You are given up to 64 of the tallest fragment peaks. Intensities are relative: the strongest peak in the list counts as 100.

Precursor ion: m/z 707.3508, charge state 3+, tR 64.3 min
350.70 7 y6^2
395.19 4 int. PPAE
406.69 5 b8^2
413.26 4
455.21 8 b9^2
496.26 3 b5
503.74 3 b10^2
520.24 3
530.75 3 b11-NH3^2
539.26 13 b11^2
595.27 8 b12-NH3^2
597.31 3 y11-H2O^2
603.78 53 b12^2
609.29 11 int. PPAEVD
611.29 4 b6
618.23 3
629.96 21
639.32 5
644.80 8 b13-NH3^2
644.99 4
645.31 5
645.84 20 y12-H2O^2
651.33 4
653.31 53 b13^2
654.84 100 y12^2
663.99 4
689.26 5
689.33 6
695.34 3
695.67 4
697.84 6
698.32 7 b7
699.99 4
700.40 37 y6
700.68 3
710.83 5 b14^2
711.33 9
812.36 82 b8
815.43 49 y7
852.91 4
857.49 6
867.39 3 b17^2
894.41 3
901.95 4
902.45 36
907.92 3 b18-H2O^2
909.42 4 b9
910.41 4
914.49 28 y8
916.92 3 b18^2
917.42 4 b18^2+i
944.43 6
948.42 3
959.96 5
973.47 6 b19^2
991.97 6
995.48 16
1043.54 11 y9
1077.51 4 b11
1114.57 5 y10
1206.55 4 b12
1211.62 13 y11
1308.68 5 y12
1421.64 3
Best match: RGNPAS[Formyl]SNPPAEVDPDTVLR
Match probability: 0.80
Also possible: RGNPASS[Formyl]NPPAEVDPDTVLR - 0.05
Protein: Polymerase delta-interacting protein 3 (Poldip3, Q8BG81)
Residues: 380-399
Precursor neutral mass: 2119.031 Da

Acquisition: The biological material was derived from Mus musculus. Sample conditions: strain: mouse embryonic stem cells; material: nuclear extract; treatment: DSSO cross-linking; extract: anti-ARID1A immunoprecipitation, high-pH reversed-phase fractionated. The proteins were cleaved with trypsin. Fragment spectra were generated by CID and measured on Orbitrap Fusion Lumos.